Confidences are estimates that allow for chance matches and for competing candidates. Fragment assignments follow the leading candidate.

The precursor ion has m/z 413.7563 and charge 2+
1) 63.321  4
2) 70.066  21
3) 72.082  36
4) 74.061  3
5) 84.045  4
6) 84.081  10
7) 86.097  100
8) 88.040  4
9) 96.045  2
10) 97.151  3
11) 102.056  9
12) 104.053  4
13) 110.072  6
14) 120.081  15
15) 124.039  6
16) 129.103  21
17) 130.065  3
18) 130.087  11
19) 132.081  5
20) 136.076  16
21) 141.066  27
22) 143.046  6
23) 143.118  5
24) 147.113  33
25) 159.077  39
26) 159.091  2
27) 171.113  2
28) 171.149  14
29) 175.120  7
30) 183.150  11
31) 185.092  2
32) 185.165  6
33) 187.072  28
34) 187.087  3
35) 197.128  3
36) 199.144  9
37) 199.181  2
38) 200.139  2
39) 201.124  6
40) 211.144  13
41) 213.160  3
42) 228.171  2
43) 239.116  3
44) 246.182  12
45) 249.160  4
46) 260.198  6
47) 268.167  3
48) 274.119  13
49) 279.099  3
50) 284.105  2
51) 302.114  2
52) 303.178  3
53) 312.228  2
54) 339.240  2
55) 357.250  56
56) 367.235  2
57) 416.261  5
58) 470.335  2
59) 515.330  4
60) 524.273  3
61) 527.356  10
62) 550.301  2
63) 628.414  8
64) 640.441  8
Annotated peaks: 147.113 y1 +K; 260.198 y2 +L; 357.250 y3 +P; 470.335 y4 +I; 527.356 y5 +G; 640.441 y6 +L; 187.072 b2 +GE; 129.103 y1-H2O; 130.087 y1-NH3; 339.240 y3-H2O; 159.077 a2; 143.118 int(LG-CO); 171.113 int(LG); 183.150 int(IP-CO); 211.144 int(IP); 268.167 int(GIP); 70.066 immonium P; 84.045 immonium E-H2O; 84.081 immonium K-NH3; 86.097 immonium L/I; 102.056 immonium E
Potential peptides:
  GELGIPLK 0.99
Species: Mus musculus; Observed mass: 825.498 Da; Order not fixed by the main ion series: G1-E2

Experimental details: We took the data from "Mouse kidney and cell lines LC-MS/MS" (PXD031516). Sample from Mus musculus. The sample: genotype: wild type. Proteins were proteolysed with trypsin. Which fragmentation method? HCD.